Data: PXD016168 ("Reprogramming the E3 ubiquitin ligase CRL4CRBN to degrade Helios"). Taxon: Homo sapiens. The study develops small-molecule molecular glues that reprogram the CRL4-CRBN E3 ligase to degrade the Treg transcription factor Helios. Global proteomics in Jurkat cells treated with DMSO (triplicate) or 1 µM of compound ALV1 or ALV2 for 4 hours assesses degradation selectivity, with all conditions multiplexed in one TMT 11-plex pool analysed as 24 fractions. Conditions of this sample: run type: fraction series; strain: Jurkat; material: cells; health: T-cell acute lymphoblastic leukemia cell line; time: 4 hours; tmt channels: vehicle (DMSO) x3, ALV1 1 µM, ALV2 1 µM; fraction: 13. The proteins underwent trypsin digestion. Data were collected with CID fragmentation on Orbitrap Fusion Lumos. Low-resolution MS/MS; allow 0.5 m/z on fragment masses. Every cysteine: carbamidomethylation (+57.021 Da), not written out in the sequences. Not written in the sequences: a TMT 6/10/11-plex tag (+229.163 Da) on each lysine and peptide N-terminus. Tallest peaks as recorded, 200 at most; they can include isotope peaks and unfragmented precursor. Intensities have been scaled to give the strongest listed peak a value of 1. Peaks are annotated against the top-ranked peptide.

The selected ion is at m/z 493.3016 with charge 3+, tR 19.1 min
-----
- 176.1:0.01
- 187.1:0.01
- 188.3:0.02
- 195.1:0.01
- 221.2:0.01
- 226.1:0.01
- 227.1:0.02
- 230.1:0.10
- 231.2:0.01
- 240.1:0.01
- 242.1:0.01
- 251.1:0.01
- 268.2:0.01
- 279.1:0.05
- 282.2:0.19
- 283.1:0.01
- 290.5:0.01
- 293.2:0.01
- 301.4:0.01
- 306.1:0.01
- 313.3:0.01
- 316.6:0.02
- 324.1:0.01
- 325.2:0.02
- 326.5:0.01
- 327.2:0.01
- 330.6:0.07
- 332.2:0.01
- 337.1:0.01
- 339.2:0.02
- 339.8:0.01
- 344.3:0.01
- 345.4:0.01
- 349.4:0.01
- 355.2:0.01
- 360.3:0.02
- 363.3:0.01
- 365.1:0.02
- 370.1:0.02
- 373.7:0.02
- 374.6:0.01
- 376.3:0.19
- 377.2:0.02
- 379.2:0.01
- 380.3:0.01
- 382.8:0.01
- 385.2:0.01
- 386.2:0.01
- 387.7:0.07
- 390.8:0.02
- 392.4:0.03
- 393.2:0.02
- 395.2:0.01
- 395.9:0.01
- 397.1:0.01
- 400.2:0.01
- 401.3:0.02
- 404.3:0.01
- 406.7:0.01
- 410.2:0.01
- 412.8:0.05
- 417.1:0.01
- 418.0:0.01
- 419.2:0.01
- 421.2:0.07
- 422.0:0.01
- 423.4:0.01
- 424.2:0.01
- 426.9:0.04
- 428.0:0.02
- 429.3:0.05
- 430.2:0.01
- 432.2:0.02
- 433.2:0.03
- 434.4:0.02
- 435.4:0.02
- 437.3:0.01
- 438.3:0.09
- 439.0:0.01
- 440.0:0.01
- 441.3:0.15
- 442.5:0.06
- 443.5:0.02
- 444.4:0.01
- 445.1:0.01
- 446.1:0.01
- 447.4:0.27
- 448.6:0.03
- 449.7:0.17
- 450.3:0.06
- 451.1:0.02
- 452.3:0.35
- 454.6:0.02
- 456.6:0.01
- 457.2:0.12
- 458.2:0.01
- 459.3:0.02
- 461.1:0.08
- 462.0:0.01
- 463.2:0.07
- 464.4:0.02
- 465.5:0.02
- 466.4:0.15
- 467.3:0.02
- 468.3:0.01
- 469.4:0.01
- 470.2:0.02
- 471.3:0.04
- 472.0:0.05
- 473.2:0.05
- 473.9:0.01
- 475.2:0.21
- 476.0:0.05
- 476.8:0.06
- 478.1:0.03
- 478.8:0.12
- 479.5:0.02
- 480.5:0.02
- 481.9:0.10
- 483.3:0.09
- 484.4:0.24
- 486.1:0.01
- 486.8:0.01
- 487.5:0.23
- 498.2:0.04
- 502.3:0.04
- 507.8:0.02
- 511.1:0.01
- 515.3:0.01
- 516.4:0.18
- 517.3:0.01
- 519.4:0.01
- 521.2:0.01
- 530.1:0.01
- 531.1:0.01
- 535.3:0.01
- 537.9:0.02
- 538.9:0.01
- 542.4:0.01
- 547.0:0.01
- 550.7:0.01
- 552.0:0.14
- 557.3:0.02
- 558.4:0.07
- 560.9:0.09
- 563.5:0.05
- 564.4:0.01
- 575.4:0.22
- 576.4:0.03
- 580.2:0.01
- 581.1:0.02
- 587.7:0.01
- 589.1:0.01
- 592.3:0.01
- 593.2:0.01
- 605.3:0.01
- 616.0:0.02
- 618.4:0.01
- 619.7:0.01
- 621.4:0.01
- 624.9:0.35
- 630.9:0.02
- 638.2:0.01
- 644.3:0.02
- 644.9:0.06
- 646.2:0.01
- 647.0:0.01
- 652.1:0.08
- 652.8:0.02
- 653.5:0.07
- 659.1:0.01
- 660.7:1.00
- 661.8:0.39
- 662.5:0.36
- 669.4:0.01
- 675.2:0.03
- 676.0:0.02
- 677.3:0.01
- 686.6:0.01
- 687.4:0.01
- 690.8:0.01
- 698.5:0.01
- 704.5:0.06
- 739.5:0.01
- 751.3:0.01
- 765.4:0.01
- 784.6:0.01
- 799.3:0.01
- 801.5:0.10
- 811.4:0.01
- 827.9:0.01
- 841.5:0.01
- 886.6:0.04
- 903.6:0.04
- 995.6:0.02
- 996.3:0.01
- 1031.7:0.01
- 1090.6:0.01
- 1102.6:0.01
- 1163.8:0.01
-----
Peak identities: 376.3 [y1 +K] | 447.4 [y2 +A] | 575.4 [y3 +Q] | 704.5 [y4 +E] | 801.5 [y5 +P] | 449.7 [y6(2+) +P] | 483.3 [b2 +PR] | 387.7 [b5(2+) +PPP] | 903.6 [b6 +E] | 452.3 [b6(2+)] | 516.4 [b7(2+) +Q] | 552.0 [b8(2+) +A] | 429.3 [y2-18] | 558.4 [y3-17] | 466.4 [b2-17] | 563.5 [b3-17] | 441.3 [y6-17(2+) or y6-18(2+)] | 487.5 [p-18(3+)] | 377.2 [y1+i] | 430.2 [y2-18+i] | 448.6 [y2+i] | 467.3 [b2-17+i] | 564.4 [b3-17+i]
Potential peptides: {"PRPPPEQAK": "confident"}
Mods: only the fixed ones; Molecular formula: C61[13C]8H114N16[15N]2O17; Calculated mass: 1476.8818 Da; Precursor error: +0.8 ppm; Intensity explained: 30%; Backbone bonds with an ion: 7 of 8; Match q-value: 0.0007; Measured neutral mass: 1476.883 Da; Stretches of unproven order: P1-R2